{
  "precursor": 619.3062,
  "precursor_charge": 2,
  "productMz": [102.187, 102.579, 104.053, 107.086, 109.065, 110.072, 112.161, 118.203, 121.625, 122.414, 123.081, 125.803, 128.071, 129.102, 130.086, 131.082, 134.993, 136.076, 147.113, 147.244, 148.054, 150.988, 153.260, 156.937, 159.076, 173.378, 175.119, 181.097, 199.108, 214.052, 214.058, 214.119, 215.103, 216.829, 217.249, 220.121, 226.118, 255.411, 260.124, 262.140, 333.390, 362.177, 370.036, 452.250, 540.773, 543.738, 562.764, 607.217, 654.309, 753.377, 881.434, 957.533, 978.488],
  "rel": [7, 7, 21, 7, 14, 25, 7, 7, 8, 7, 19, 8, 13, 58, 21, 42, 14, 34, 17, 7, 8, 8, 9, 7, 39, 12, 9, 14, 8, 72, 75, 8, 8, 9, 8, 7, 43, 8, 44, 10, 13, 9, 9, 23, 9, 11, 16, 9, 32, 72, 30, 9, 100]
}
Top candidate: SATPQVSDASFK
Assignment confidence: almost certain, 99%
Modifications: none
Chemical formula: C53H84N14O20
Precursor error: -0.6 ppm
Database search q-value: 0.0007
From protein: Thioredoxin (trxA, P52231)
Peak identities: y1-H2O+ 129.102, y1-NH3+ 130.086, a2+ 131.082, y1+ 147.113, b2+ 159.076, b3+ 260.124, y4+ 452.250, y6+ 654.309, y7+ 753.377, y8+ 881.434, y9+ 978.488

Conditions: The sample was prepared from Synechocystis sp. PCC 6803. Recorded for this sample: strain: PCC 6803 wild type; material: cells; genotype: wild type carrying rhamnose-inducible FLAG-tagged protein plasmid; medium: CD medium, high-density cultivation; time: 24 h after rhamnose induction; extract: anti-FLAG co-immunoprecipitation eluate. Proteolysis was carried out with trypsin. Instrument used: Q Exactive HF. Charge deconvolution was applied to those fragments whose charge was readable.